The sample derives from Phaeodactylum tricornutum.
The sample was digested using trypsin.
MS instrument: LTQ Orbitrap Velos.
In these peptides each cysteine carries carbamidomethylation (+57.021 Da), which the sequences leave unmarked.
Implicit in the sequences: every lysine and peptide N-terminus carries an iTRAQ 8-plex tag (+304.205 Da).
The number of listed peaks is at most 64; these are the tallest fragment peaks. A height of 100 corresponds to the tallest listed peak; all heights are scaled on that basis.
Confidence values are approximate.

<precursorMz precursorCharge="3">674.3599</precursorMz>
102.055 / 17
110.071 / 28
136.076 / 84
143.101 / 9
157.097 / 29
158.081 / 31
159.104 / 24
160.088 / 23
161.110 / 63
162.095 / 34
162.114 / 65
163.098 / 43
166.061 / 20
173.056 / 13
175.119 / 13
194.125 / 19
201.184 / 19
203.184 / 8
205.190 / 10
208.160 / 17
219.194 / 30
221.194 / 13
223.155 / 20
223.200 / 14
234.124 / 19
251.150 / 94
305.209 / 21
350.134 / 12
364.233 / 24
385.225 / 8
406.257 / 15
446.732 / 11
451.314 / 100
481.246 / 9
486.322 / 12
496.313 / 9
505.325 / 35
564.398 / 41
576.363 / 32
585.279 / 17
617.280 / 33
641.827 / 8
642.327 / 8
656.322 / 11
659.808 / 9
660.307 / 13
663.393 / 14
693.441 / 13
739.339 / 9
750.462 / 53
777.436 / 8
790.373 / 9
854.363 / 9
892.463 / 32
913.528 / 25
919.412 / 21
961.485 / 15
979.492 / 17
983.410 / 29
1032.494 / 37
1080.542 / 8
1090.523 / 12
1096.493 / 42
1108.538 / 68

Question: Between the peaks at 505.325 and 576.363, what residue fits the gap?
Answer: That is a gap of 71.038, so it matches alanine (A) (residue mass 71.037).

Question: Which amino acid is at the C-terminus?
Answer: Lysine, written K.

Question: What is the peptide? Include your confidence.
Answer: {"TVASNDSEYGQ[Deamidated]LK": "confident, 99%"}

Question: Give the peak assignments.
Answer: y1+ 451.314, y2+ 564.398, y3+ 693.441, y4+ 750.462, y5+ 913.528, b1+ 406.257, b2+ 505.325, b3+ 576.363, b4+ 663.393, b5+ 777.436, b6+ 892.463, b7+ 979.492, b8+ 1108.538, b7-H2O+ 961.485, b8-H2O+ 1090.523, a8+ 1080.542, EYG internal 350.134, E immonium 102.055, Y immonium 136.076, intact tag 305.209

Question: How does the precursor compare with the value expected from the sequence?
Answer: The mass error is +0.2 ppm, as the calculated m/z is 674.3598.